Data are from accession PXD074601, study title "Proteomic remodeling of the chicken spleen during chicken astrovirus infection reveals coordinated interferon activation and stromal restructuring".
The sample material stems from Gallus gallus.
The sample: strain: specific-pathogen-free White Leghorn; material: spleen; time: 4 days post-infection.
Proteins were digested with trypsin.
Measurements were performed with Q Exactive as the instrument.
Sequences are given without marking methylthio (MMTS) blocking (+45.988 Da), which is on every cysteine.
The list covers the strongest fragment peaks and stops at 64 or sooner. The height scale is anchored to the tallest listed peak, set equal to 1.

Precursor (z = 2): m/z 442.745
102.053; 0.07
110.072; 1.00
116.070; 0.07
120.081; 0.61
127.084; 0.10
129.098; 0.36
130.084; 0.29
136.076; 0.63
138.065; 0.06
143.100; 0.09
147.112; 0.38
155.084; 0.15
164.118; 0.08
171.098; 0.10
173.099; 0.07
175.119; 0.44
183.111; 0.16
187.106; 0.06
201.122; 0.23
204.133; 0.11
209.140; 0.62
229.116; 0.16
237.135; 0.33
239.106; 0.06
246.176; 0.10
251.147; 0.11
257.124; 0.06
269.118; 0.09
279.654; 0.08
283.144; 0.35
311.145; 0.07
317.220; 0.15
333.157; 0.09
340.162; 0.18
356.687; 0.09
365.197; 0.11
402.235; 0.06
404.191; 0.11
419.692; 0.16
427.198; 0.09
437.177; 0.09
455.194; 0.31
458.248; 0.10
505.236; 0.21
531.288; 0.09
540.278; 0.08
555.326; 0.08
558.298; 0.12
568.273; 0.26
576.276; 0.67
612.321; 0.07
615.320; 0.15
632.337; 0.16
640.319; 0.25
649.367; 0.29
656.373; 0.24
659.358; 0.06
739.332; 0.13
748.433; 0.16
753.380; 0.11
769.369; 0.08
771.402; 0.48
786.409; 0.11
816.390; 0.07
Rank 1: IDTTHIGK
Match probability: 99%
PTMs: none; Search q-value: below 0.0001; Neutral mass: 883.475 Da
Marked peaks:
102.053; 0.07 = unknown
110.072; 1.00 = H immonium
116.070; 0.07 = unknown
120.081; 0.61 = unknown
127.084; 0.10 = unknown
129.098; 0.36 = unknown
130.084; 0.29 = y1-NH3
136.076; 0.63 = unknown
138.065; 0.06 = unknown
143.100; 0.09 = unknown
147.112; 0.38 = y1
155.084; 0.15 = unknown
164.118; 0.08 = unknown
171.098; 0.10 = unknown
173.099; 0.07 = unknown
175.119; 0.44 = unknown
183.111; 0.16 = unknown
187.106; 0.06 = y2-NH3
201.122; 0.23 = a2
204.133; 0.11 = y2
209.140; 0.62 = unknown
229.116; 0.16 = b2
237.135; 0.33 = unknown
239.106; 0.06 = unknown
246.176; 0.10 = unknown
251.147; 0.11 = unknown
257.124; 0.06 = unknown
269.118; 0.09 = unknown
279.654; 0.08 = unknown
283.144; 0.35 = unknown
311.145; 0.07 = unknown
317.220; 0.15 = y3
333.157; 0.09 = unknown
340.162; 0.18 = int(TTH)
356.687; 0.09 = unknown
365.197; 0.11 = unknown
402.235; 0.06 = unknown
404.191; 0.11 = unknown
419.692; 0.16 = unknown
427.198; 0.09 = unknown
437.177; 0.09 = unknown
455.194; 0.31 = unknown
458.248; 0.10 = unknown
505.236; 0.21 = unknown
531.288; 0.09 = unknown
540.278; 0.08 = a5
555.326; 0.08 = y5
558.298; 0.12 = unknown
568.273; 0.26 = b5
576.276; 0.67 = unknown
612.321; 0.07 = unknown
615.320; 0.15 = unknown
632.337; 0.16 = unknown
640.319; 0.25 = unknown
649.367; 0.29 = unknown
656.373; 0.24 = y6
659.358; 0.06 = unknown
739.332; 0.13 = unknown
748.433; 0.16 = unknown
753.380; 0.11 = y7-H2O
769.369; 0.08 = unknown
771.402; 0.48 = y7
786.409; 0.11 = unknown
816.390; 0.07 = unknown